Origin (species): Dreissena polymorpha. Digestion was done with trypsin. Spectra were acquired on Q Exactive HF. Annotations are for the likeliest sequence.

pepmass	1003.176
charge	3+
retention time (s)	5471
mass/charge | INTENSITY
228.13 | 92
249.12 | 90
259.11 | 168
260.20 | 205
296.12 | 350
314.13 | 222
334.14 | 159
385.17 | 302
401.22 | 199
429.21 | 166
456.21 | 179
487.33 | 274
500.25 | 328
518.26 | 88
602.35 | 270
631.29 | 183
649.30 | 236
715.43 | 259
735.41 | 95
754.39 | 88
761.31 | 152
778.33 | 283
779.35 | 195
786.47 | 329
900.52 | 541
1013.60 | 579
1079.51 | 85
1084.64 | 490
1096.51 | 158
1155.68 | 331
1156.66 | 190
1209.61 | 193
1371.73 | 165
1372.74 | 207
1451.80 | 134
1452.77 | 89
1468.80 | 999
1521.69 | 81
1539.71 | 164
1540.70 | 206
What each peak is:
y2 +LK	260.20
y4 +NI	487.33
y5 +D	602.35
y6 +L	715.43
y7 +A	786.47
y8 +N	900.52
y9 +L	1013.60
y10 +A	1084.64
y11 +A	1155.68
y13 +SE	1371.73
y14 +P	1468.80
b3 +EFG	334.14
b5 +IA	518.26
b6 +M	649.30
b10	1096.51
b14	1539.71
b2-H2O	259.11
b4-H2O	429.21
b5-H2O	500.25
b6-H2O	631.29
b14-H2O	1521.69
a2	249.12
internal NL	228.13
internal PSE-H2O	296.12
internal PSE	314.13
internal PSEA	385.17
internal PSEAA	456.21
y13 isotope	1372.74
Rank 1: EFGIAMIGNYESNLPSEAALNALDNILK
Assignment confidence: 99%
Not ruled out: none found
Modifications: none
Monoisotopic mass: 3006.5008 Da
Matched intensity: 80%
Protein match: Peptidoglycan-recognition protein (DPMN_056893, A0A9D4CSJ6)
Position in protein: 119-146
Protein's organism: Dreissena polymorpha
Residues the ladder does not order: E1-G3, I4-A5, I7-Y10, E11-L14, S16-E17, N25-I26, L27-K28